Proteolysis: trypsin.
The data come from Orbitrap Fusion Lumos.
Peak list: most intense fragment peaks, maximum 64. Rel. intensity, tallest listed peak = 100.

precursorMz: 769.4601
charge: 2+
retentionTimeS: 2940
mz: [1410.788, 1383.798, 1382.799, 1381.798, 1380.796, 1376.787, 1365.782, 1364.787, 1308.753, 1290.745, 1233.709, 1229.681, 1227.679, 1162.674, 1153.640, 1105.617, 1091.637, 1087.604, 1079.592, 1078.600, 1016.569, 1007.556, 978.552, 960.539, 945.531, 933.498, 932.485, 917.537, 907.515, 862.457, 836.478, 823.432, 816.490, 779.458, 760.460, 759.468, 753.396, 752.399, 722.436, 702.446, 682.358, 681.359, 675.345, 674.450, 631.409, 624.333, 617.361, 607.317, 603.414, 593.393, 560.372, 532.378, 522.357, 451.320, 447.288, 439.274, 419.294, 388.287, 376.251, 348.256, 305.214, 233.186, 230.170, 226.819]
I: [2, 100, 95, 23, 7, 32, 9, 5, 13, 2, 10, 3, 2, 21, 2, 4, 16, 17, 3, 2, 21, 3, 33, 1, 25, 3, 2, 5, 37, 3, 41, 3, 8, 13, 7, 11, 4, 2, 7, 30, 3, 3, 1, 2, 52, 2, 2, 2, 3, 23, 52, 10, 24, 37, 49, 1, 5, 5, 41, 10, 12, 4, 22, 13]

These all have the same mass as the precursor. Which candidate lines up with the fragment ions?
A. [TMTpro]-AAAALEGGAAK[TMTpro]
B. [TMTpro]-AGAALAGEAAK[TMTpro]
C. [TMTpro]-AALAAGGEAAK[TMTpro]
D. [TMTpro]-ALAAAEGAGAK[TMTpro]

Pick C, [TMTpro]-AALAAGGEAAK[TMTpro].

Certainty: 99%
Labelled peaks: y1+ 451.320 | y2+ 522.357 | y3+ 593.393 | y4+ 722.436 | y5+ 779.458 | y6+ 836.478 | y7+ 907.515 | y8+ 978.552 | y9+ 1091.637 | y10+ 1162.674 | b1+ 376.251 | b2+ 447.288 | b3+ 560.372 | b4+ 631.409 | b5+ 702.446 | b6+ 759.468 | b7+ 816.490 | b8+ 945.531 | b9+ 1016.569 | b10+ 1087.604 | y8-H2O+ 960.539 | a1+ 348.256 | a2+ 419.294 | a3+ 532.378 | a4+ 603.414 | a5+ 674.450 | a8+ 917.537 | p-H2O++ 760.460 | whole tag 305.214